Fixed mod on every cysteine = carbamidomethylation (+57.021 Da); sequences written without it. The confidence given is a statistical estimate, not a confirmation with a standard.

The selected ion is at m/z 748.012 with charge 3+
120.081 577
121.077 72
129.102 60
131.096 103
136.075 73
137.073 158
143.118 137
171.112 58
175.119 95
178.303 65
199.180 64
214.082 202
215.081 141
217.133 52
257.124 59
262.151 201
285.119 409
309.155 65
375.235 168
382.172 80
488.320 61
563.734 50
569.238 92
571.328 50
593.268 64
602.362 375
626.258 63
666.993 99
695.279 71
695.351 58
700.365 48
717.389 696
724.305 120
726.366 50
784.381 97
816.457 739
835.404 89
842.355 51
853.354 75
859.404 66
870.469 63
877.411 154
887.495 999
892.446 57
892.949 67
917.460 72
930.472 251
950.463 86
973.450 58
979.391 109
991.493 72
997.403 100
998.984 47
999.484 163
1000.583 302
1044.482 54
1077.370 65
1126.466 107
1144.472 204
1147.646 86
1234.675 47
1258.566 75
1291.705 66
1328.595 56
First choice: SGS[Phospho]APPNMEGSFLAVDNLLSR (prob. 50%); else S[Phospho]GSAPPNMEGSFLAVDNLLSR (prob. 45%)
Positional isomers that this scan does not fully resolve.
Source protein: Pumilio homolog 6, chloroplastic (APUM6, Q9C5E7)
Protein's organism: Arabidopsis thaliana
Explained peaks, assuming the first:
imm. F: 120.081
int AV-CO: 143.118
int AV: 171.112
y1: 175.119
b3-H3PO4: 214.082
y2: 262.151
b4-H3PO4: 285.119
int PPN: 309.155
y3: 375.235
b5-H3PO4: 382.172
y4: 488.320
int PPNME: 569.238
b7-H3PO4: 593.268
y5: 602.362
int PPNMEG: 626.258
y6-NH3: 700.365
y6: 717.389
b8-H3PO4: 724.305
y7: 816.457
b9-H3PO4: 853.354
y8-NH3: 870.469
y8: 887.495
y17²⁺: 930.472
b11-H3PO4: 997.403
y9: 1000.583
b11-H2O: 1077.370
b12-H3PO4: 1144.472
y10: 1147.646
y11: 1234.675
y12: 1291.705
b14-H3PO4: 1328.595

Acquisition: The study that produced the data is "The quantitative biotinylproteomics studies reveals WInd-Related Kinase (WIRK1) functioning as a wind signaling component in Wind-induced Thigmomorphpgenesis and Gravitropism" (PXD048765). Origin (species): Arabidopsis thaliana. Sample details: material: aerial parts; treatment: wind 4 m/s for 5 min; genotype: MKK2-TurboID transgenic. MS/MS acquired on Orbitrap Fusion Lumos.